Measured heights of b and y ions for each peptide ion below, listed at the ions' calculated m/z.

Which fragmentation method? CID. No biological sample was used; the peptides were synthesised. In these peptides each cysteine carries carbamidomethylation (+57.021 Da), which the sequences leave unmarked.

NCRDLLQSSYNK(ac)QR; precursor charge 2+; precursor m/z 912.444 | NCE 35
275.081 1 b2+
303.178 3 y2+
431.182 10 b3+
473.283 7 y3+
494.237 2 b8++
546.209 47 b4+
587.326 14 y4+
659.293 10 b5+
676.307 1 b11++
697.357 1 y11++
750.389 19 y5+
761.359 6 b12++
772.377 22 b6+
775.408 17 y12++
825.389 4 b13++
837.421 36 y6+
855.423 22 y13++
900.436 31 b7+
924.453 45 y7+
987.468 7 b8+
1052.512 47 y8+
1074.500 12 b9+
1165.596 34 y9+
1237.563 13 b10+
1278.680 100 y10+
1351.606 16 b11+
1393.707 29 y11+
1521.711 8 b12+
1649.770 25 b13+

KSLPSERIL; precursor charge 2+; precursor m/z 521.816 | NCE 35
216.134 3 b2+
245.186 2 y2+
265.668 1 y4++
329.218 9 b3+
357.711 12 y6++
399.727 4 b7++
401.287 5 y3+
414.253 12 y7++
426.271 2 b4+
456.269 22 b8++
513.303 61 b5+
530.330 2 y4+
617.362 5 y5+
642.346 3 b6+
714.414 100 y6+
798.447 2 b7+
827.499 24 y7+
911.531 3 b8+
914.531 64 y8+

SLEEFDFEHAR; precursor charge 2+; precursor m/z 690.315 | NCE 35
201.123 5 b2+
246.156 8 y2+
330.166 13 b3+
383.215 29 y3+
387.680 6 y6++
459.209 15 b4+
461.214 13 y7++
512.258 31 y4+
525.736 19 y8++
590.257 85 y9++
603.259 1 b10++
606.277 6 b5+
646.799 14 y10++
659.326 73 y5+
721.304 11 b6+
774.353 83 y6+
868.372 12 b7+
921.421 100 y7+
997.415 6 b8+
1050.464 55 y8+
1134.474 12 b9+
1179.506 36 y9+
1205.511 11 b10+

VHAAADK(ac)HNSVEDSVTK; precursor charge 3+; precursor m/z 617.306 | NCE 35
237.135 16 b2+
248.160 1 y2+
283.140 2 b6++
308.172 8 b3+
379.209 2 b4+
432.719 2 y8++
434.261 7 y4+
436.722 3 b8++
450.246 1 b5+
493.744 5 b9++
537.260 4 b10++
549.288 3 y5+
558.270 3 y10++
565.273 15 b6+
586.794 4 b11++
643.323 29 y11++
651.315 1 b12++
678.330 4 y6+
700.836 3 y12++
708.829 6 b13++
735.378 2 b7+
736.355 7 y13++
752.345 2 b14++
771.873 19 y14++
777.399 5 y7+
807.392 100 y15++
852.403 3 b16++
864.431 5 y8+
875.921 2 y16++
978.474 7 y9+
1115.533 2 y10+

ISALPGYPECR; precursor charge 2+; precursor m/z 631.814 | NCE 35
201.123 1 b2+
272.160 12 b3+
385.245 17 b4+
439.695 15 y7++
482.297 1 b5+
496.237 4 y8++
531.755 1 y9++
539.319 3 b6+
561.245 15 y4+
575.271 1 y10++
702.382 9 b7+
724.308 2 y5+
781.330 3 y6+
878.383 100 y7+
991.467 2 y8+
1062.504 1 y9+

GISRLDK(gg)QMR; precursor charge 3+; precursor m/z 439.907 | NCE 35
171.113 5 b2+
175.119 1 y1+
306.159 4 y2+
338.682 7 y4++
396.195 5 y5++
414.246 1 b4+
434.218 4 y3+
506.780 2 b8++
527.330 1 b5+
530.788 3 y7++
572.301 2 b9++
574.304 100 y8++
630.846 2 y9++
642.357 3 b6+

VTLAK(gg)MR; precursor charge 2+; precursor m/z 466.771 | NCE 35
175.119 15 y1+
201.123 26 b2+
306.159 28 y2+
310.171 1 y4++
314.207 5 b3+
366.713 100 y5++
385.245 14 b4+
417.237 32 y6++
548.297 45 y3+
619.334 67 y4+
627.382 19 b5+
732.419 95 y5+
758.423 13 b6+
833.466 7 y6+